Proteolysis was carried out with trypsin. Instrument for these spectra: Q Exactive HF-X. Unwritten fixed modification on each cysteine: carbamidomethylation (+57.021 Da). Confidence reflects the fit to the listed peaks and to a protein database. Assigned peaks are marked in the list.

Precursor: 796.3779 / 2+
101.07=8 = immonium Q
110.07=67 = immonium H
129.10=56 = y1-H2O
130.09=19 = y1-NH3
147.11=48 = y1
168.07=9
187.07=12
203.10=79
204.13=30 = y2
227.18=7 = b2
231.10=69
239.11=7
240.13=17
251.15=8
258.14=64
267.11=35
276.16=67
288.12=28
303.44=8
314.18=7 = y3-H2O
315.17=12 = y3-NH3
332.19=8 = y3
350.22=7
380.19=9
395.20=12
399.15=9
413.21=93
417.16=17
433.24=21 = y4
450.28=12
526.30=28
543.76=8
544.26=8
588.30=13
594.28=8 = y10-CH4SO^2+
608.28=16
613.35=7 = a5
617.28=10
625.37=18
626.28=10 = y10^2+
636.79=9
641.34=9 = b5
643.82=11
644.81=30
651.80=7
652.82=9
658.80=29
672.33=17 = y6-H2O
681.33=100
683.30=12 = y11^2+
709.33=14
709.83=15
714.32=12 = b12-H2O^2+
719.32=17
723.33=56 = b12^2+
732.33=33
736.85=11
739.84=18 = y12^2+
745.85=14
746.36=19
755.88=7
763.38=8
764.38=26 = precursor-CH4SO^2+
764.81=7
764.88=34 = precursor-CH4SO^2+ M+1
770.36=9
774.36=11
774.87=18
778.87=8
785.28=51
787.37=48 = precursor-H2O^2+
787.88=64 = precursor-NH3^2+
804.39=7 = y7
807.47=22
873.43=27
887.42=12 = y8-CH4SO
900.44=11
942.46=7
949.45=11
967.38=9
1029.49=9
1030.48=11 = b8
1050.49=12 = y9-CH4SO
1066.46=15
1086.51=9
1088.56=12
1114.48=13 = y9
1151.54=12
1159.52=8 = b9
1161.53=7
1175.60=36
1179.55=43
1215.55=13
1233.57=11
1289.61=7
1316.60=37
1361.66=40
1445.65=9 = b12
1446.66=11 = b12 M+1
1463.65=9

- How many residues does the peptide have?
  13 residues.

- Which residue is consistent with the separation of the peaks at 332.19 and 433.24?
  Delta = 101.05; match: threonine (T) (residue mass 101.05).

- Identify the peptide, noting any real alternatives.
  LINHYM[Oxidation]NQETQGK (99%)

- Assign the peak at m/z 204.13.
  m/z 204.13: y2, the last 2 residues (GK), charge 1+.

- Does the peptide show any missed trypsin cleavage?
  No site was missed.

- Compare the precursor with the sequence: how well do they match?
  A theoretical m/z of 796.3803 puts the error at -3.0 ppm.